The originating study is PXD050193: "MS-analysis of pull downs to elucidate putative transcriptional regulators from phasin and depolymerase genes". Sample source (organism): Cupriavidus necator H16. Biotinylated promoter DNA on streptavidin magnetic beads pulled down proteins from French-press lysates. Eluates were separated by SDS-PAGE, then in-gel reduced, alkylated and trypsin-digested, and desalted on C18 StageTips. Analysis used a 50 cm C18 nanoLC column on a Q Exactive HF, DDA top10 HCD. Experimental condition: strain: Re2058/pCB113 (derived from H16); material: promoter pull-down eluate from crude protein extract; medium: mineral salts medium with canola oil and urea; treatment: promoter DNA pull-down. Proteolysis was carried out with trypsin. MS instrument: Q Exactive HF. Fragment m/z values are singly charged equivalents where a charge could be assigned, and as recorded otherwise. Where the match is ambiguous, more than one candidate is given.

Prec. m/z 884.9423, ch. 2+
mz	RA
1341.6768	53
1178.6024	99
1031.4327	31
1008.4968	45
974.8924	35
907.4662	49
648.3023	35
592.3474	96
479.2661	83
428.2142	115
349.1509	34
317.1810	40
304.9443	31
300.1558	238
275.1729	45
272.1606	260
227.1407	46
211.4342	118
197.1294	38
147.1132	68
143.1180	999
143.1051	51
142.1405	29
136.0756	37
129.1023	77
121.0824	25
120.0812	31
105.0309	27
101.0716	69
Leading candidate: (+57.02)-IEQYGLTAEDLGFGAK, low, 60%; or IE(+57.02)QYGLTAEDLGFGAK, very low, 10%
Explained peaks (top candidate): 143.1180 -> a(1), 272.1606 -> a(2), 300.1558 -> b(2), 428.2142 -> b(3), 1178.6024 -> y(12), 592.3474 -> y(6), 479.2661 -> y(5), 129.1023 -> y(1)-H2O, 101.0716 -> imm(Q), 147.1132 -> y(1), 1341.6768 -> y(13), 907.4662 -> y(9), 1008.4968 -> y(10), 275.1729 -> y(3), 136.0756 -> imm(Y), 648.3023 -> b(5), 349.1509 -> int QYG, 120.0812 -> imm(F)